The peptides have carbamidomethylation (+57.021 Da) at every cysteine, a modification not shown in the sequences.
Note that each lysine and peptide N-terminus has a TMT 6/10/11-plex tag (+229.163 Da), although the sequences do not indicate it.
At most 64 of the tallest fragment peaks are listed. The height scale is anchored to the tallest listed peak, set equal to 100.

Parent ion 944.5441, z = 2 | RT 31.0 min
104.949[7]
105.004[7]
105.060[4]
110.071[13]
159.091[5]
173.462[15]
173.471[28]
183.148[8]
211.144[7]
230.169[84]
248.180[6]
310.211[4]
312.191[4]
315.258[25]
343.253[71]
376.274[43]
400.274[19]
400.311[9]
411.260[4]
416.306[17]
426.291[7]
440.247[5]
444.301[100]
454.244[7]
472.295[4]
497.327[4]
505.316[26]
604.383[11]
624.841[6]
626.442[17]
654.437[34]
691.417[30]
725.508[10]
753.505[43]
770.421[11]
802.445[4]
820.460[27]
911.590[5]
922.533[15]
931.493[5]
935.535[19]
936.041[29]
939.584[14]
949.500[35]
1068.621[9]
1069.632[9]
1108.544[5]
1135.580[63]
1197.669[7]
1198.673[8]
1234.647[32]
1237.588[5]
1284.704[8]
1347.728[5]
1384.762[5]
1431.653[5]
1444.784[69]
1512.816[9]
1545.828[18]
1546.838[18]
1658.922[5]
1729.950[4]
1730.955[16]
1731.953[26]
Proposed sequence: LTPIVWEESVEK
Match probability: 0.99
Mods: only the fixed ones | Calculated monoisotopic mass: 1887.0759 Da | Matched intensity: 80% | Cleavages seen: 11 of 11 | Source protein: Beta-hexosaminidase (CTHT_0057690, G0SCL8) | Location: 391-402 | Measured neutral mass: 1887.074 Da | Order not fixed by the main ion series: none
Fragment assignments:
376.27	y1
505.32	y2
604.38	y3
691.42	y4
820.46	y5
949.50	y6
1135.58	y7
1234.65	y8
1347.73	y9
1444.78	y10
1545.83	y11
343.25	b1
444.30	b2
654.44	b4
753.51	b5
939.58	b6
1068.62	b7
1197.67	b8
1284.70	b9
1512.82	b11
802.45	y5-H2O
931.49	y6-H2O
426.29	b2-H2O
315.26	a1
416.31	a2
626.44	a4
725.51	a5
911.59	a6
935.54	precursor-H2O++
183.15	PI-CO internal
211.14	PI internal
310.21	PIV internal
312.19	TPI internal
411.26	TPIV internal
159.09	immonium W
230.17	tag ion
936.04	precursor-H2O++ M+1
1069.63	b7 M+1
1198.67	b8 M+1
1546.84	y11 M+1

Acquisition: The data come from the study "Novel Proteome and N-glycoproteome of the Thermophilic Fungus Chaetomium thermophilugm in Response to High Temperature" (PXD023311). Species sampled: Thermochaetoides thermophila. Sample conditions: strain: CGMCC 3.17990; material: mycelium; medium: CCM medium; time: 3 days growth; temperature: 30, 50 and 55 °C mixed in one TMT set; fraction: 16. Digestion was done with trypsin. Spectra were acquired by HCD fragmentation; the instrument was Q Exactive Plus.